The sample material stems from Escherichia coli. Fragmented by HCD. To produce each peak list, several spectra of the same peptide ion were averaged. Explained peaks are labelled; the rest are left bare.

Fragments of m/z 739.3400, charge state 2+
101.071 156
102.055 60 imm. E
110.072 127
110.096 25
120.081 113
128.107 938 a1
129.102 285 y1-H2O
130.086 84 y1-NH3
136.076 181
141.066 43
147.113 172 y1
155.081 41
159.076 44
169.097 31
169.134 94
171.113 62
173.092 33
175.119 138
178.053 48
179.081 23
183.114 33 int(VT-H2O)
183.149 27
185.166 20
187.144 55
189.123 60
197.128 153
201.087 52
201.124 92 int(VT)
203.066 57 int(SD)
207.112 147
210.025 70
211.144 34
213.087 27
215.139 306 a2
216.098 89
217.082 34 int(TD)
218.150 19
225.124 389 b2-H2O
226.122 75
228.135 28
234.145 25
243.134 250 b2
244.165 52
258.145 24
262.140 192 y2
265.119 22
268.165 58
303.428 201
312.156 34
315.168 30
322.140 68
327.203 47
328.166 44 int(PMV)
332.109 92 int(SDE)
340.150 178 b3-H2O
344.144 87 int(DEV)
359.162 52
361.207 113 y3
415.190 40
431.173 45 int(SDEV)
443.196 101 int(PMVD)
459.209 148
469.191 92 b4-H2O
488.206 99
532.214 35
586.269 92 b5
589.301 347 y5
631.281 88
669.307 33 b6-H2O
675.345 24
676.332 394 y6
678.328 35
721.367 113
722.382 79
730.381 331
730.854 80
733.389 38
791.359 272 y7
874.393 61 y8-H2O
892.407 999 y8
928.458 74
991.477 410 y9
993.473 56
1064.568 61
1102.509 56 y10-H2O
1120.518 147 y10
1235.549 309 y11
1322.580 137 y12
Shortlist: {"(+42.01)-LSDEVTDSPMVDK": "secure"}
Modifications: acetylation on the N-terminus
Share of listed intensity explained: 64%
Backbone bonds with an ion: 11 of 12
Protein match: MltA-interacting protein (mipA, P0A908)
Protein positions: 222-234
Stretches of unproven order: P9-M10